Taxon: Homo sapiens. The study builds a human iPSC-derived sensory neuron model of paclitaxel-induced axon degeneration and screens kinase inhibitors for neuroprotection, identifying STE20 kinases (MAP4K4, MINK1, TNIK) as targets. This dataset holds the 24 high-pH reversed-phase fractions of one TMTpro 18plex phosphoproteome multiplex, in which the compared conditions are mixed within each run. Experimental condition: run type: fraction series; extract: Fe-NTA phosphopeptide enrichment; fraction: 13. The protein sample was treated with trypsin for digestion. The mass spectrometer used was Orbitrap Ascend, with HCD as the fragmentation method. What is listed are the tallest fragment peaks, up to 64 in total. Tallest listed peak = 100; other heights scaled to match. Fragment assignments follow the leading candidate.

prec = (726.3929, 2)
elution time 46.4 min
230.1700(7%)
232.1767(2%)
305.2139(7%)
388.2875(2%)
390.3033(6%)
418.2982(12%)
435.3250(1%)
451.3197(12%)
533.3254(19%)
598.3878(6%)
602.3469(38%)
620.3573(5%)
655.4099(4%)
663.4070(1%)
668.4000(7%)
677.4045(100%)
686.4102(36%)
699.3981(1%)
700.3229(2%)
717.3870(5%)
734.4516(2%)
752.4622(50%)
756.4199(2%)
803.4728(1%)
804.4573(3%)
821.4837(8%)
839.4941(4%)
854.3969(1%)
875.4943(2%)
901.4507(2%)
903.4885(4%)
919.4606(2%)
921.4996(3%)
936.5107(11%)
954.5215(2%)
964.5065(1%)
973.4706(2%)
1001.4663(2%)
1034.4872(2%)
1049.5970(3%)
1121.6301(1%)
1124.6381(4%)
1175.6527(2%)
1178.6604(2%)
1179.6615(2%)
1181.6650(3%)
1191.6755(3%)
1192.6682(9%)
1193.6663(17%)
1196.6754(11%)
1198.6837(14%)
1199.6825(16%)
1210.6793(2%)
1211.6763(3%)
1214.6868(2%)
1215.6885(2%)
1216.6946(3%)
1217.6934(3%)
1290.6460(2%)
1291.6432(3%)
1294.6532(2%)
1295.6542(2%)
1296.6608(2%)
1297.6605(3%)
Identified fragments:
451.3197 y1
598.3878 y2
655.4099 y3
752.4622 y4
919.4606 y5
1034.4872 y6
418.2982 b1
533.3254 b2
700.3229 b3
854.3969 b5
1001.4663 b6
734.4516 y4-H2O
821.4837 y5-H3PO4
901.4507 y5-H2O
936.5107 y6-H3PO4
602.3469 b3-H3PO4
699.3981 b4-H3PO4
756.4199 b5-H3PO4
903.4885 b6-H3PO4
390.3033 a1
973.4706 a6
677.4045 p-H3PO4^2
717.3870 p-H2O^2
305.2139 whole tag
Shortlist:
* (tmtpro)-IDS(ph)PGFK(tmtpro) - 99%
Modifications: a TMTpro tag on the N-terminus, phosphorylation on S3 and a TMTpro tag on K7
Bonds covered: 6 of 6
Protein's organism: Homo sapiens
Measured neutral mass: 1450.771 Da
Order not shown by the fragments: none